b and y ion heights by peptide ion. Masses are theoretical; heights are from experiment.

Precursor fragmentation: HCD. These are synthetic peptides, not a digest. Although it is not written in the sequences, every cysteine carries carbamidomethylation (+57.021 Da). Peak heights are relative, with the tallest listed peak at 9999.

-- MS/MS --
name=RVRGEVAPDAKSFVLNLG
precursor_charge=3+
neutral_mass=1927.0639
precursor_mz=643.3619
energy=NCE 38
  peak_mz intensity assignment
 189.1234      1245       y_2
 299.6746       636     b_5²⁺
 303.1663       258       y_3
 349.2088       304     b_6²⁺
 384.7274       852     b_7²⁺
 433.2538       273     b_8²⁺
 490.7672      9999     b_9²⁺
 526.2858      2688    b_10²⁺
 590.3333      2795    b_11²⁺
 616.3377       771    y_12²⁺
 633.8493       654    b_12²⁺
 707.3835      1201    b_13²⁺
 730.3932       438    y_14²⁺
 756.9177      1455    b_14²⁺
 813.4597       798    b_15²⁺
 870.4812       349    b_16²⁺
 980.5272       705       b_9
1051.5643       586      b_10

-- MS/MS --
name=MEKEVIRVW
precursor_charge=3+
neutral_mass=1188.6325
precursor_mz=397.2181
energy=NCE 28
  peak_mz intensity assignment
 205.0972      1848       y_1
 259.6176       193     b_4²⁺
 261.0904       690       b_2
 287.1790       376     y_4²⁺
 304.1656       538       y_2
 309.1518       135     b_5²⁺
 336.7132        89     y_5²⁺
 389.1853       384       b_3
 443.7444      1940     b_7²⁺
 460.2667      7607       y_3
 465.2820      1777     y_7²⁺
 493.2786       380     b_8²⁺
 518.2279      1645       b_4
 529.8033      2639     y_8²⁺
 573.3508      9999       y_4
 617.2963      1189       b_5
 672.4191      3767       y_5
 730.3804        68       b_6
 801.4617      5180       y_6

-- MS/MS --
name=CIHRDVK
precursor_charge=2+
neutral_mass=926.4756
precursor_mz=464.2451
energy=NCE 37
  peak_mz intensity assignment
 147.1128      9999       y_1
 246.1812      5019       y_2
 327.6877       900     y_5²⁺
 341.6581      3132     b_5²⁺
 411.1809       734       b_3
 517.3093      1276       y_4
 654.3682      9135       y_5
 682.3090      9262       b_5

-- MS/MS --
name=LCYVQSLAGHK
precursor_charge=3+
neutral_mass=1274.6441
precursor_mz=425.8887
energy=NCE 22
  peak_mz intensity assignment
 147.1128       481       y_1
 206.6188       616     y_4²⁺
 263.1608       328     y_5²⁺
 274.1220      3520       b_2
 284.1717       330       y_2
 306.6768       791     y_6²⁺
 341.1932      1593       y_3
 370.7061       762     y_7²⁺
 412.2303      6816       y_4
 437.1853      1763       b_3
 501.7720      9999     y_9²⁺
 525.3143      1970       y_5
 536.2537      2451       b_4
 565.2766       113    b_10²⁺
 581.7873      9916    y_10²⁺
 612.3464      5410       y_6
 664.3123       835       b_5
 740.4050      2494       y_7
 751.3444      1578       b_6
 839.4734       965       y_8
 864.4284        98       b_7

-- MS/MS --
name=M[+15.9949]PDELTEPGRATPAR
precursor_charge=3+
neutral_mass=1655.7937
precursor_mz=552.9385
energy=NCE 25
  peak_mz intensity assignment
 175.1190       471       y_1
 245.0954      1301       b_2
 343.2088       233       y_3
 360.1224       192       b_3
 413.2381      7470     y_8²⁺
 477.7594      2295     y_9²⁺
 489.1650       897       b_4
 515.2936       220       y_5
 528.2833      9999    y_10²⁺
 584.8253      4262    y_11²⁺
 602.2490       492       b_5
 649.3466      3764    y_12²⁺
 703.2967       165       b_6
 706.8600      7240    y_13²⁺
 755.3864      4619    y_14²⁺
 832.3393       579       b_7

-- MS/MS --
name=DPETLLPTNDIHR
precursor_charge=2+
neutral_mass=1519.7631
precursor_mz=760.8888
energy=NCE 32
  peak_mz intensity assignment
 175.1190       527       y_1
 213.0870       666       b_2
 312.1779       222       y_2
 342.1296       944       b_3
 425.2619       684       y_3
 426.7198       340     y_7²⁺
 443.1772      1451       b_4
 483.2618       118     y_8²⁺
 540.2889       133       y_4
 556.2613      1262       b_5
 590.3276        51    y_10²⁺
 654.3318       151       y_5
 669.3454       843       b_6
 703.3754       100    y_12²⁺
 755.3795       316       y_6
 852.4323      9999       y_7
 965.5163      2929       y_8
1078.6003      1262       y_9
1179.6481       873      y_10
1209.5997        36      b_11
1308.6907       204      y_11

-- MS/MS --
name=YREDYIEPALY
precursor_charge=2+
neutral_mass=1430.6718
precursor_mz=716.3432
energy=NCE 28
  peak_mz intensity assignment
 182.0812      3347       y_1
 295.1652      2812       y_2
 420.6980       442     b_6²⁺
 463.2551      3667       y_4
 485.2193       653     b_7²⁺
 533.7457      1817     b_8²⁺
 569.2642      1125     b_9²⁺
 625.8062       850    b_10²⁺
 634.8115       392    y_10²⁺
 727.3046       830       b_5
 840.3887      2854       b_6
 969.4312      9999       b_7
1137.5211      8564       b_9
1250.6052      1590      b_10

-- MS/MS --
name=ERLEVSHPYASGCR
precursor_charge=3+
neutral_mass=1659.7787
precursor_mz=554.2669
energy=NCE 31
  peak_mz intensity assignment
 175.1190       312       y_1
 286.1510       142       b_2
 314.1767        20     b_5²⁺
 335.1496        42       y_2
 357.1554        63     y_6²⁺
 357.6927        62     b_6²⁺
 392.1711       349       y_3
 399.2350        54       b_3
 405.6818      9999     y_7²⁺
 426.2221      2303     b_7²⁺
 474.2112       350     y_8²⁺
 474.7485       291     b_8²⁺
 479.2031      1428       y_4
 517.7272       104     y_9²⁺
 528.2776       536       b_4
 550.2402      5273       y_5
 556.2802       641     b_9²⁺
 567.2615       270    y_10²⁺
 591.7988       355    b_10²⁺
 627.3461       564       b_5
 631.7828       146    y_11²⁺
 635.3148        95    b_11²⁺
 663.8255        83    b_12²⁺
 688.3248       304    y_12²⁺
 713.3035      3012       y_6
 714.3781      2859       b_6
 743.8408       112    b_13²⁺
 810.3563      5595       y_7
 851.4370      5312       b_7
 947.4152        37       y_8

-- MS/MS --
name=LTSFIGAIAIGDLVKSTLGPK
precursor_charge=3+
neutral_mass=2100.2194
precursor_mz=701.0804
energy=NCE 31
  peak_mz intensity assignment
 147.1128       994       y_1
 215.1390      3069       b_2
 244.1656       521       y_2
 301.1870       510       y_3
 414.2711       250       y_4
 449.2395       884       b_4
 471.8028       186     y_9²⁺
 557.8270       667    y_11²⁺
 562.3235       229       b_5
 602.3508       866       y_6
 614.3690      1282    y_12²⁺
 649.8876      1914    y_13²⁺
 706.4296      1839    y_14²⁺
 730.4457       874       y_7
 741.9481      1216    y_15²⁺
 770.4589      9999    y_16²⁺
 827.0009      3813    y_17²⁺
 829.5142       895       y_8
 900.5351      1449    y_18²⁺
 929.5378       476    b_19²⁺
 942.5983       267       y_9
 944.0511      4072    y_19²⁺
 994.5750      1163    y_20²⁺
1057.6252       450      y_10
1114.6466      3881      y_11
1227.7307      1701      y_12
1298.7678      1667      y_13
1411.8519       215      y_14

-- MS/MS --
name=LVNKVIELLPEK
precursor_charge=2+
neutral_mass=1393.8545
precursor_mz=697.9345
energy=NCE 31
  peak_mz intensity assignment
 147.1128      3432       y_1
 213.1598      1885       b_2
 373.2082      9999       y_3
 455.2920      2114     b_8²⁺
 455.2976      2114       b_4
 486.2922       650       y_4
 554.3661      2207       b_5
 591.8583      1483    y_10²⁺
 641.3925       424    y_11²⁺
 841.5029      4174       y_7
 940.5714      3220       y_8
1022.6608      1445       b_9
1182.7092      1615      y_10

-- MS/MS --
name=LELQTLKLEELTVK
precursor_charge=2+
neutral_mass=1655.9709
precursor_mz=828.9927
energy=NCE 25
  peak_mz intensity assignment
 147.1128      1733       y_1
 243.1339      2717       b_2
 246.1812      1556       y_2
 347.2289      1575       y_3
 356.2180       969       b_3
 460.3130      1548       y_4
 484.2766       950       b_4
 585.3243       929       b_5
 587.3581       209    y_10²⁺
 589.3555      1088       y_5
 599.3399       295    b_10²⁺
 651.3874      2027    y_11²⁺
 655.8820       333    b_11²⁺
 698.4083       956       b_6
 706.4058       803    b_12²⁺
 707.9294      9999    y_12²⁺
 718.3981      1006       y_6
 755.9400       157    b_13²⁺
 772.4507      1494    y_13²⁺
 826.5033       341       b_7
 831.4822      2337       y_7
 939.5873       666       b_8
 959.5771      2531       y_8
1068.6299       917       b_9
1072.6613      1407       y_9
1173.7089      2311      y_10
1197.6725       991      b_10
1301.7675       729      y_11
1310.7566       514      b_11
1411.8043       650      b_12
1414.8516       530      y_12
1510.8727       455      b_13

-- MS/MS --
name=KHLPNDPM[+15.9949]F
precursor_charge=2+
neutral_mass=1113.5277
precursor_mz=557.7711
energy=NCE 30
  peak_mz intensity assignment
 166.0863       787       y_1
 266.1612      2152       b_2
 313.1216      1431       y_2
 353.1876       241     b_6²⁺
 379.2452      8261       b_3
 401.7140       903     b_7²⁺
 410.1744      9999       y_3
 475.2317      2414     b_8²⁺
 476.2980       116       b_4
 525.2014       750       y_4
 590.3409       457       b_5
 639.2443        63       y_5
 705.3679      5566       b_6
 736.2971      4951       y_6
 802.4206       303       b_7
 849.3811       765       y_7
 949.4560       515       b_8
 986.4400        86       y_8